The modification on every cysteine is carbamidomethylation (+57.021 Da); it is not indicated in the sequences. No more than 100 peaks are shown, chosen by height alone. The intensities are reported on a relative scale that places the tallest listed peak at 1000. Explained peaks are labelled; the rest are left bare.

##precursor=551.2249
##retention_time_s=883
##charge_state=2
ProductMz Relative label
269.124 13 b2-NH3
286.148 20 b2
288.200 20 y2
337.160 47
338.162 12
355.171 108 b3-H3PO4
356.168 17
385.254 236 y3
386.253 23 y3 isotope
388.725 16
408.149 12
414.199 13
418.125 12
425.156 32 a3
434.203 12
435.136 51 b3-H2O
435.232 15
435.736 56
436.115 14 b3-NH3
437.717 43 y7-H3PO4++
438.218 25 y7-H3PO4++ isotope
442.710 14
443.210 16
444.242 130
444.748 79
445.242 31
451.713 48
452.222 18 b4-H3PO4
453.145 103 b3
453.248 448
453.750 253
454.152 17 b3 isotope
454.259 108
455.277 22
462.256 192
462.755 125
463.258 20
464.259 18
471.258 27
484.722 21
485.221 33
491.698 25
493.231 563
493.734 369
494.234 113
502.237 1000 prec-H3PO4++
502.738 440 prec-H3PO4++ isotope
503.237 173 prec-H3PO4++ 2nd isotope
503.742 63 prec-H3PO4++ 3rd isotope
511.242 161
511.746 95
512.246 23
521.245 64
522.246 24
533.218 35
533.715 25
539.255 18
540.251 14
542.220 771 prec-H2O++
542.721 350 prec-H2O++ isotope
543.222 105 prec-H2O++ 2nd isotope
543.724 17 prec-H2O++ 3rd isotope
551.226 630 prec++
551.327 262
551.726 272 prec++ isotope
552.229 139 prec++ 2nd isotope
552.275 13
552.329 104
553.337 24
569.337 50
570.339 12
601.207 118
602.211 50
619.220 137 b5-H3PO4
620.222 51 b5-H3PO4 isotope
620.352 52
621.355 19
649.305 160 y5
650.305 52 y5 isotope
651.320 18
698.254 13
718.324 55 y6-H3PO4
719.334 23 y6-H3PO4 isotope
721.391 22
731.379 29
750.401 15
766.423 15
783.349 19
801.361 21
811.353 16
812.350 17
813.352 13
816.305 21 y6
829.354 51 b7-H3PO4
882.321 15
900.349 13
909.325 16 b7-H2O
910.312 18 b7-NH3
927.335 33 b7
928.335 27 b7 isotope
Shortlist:
1. ERS[+79.9663]PS[+79.9663]PLR (confidence 0.99)
PTMs: phosphorylation on S3 and phosphorylation on S5
Theoretical neutral mass: 1100.4417 Da
Mass error: -5.8 ppm
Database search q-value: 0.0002
Protein's organism: Homo sapiens
Observed mass: 1100.435 Da
Residues whose order the peaks leave open: E1-R2, P4-S5

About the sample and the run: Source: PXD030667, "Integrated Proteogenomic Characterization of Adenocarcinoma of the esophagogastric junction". The biological material was derived from Homo sapiens. The proteins had been digested by trypsin. Acquisition instrument: autoflex.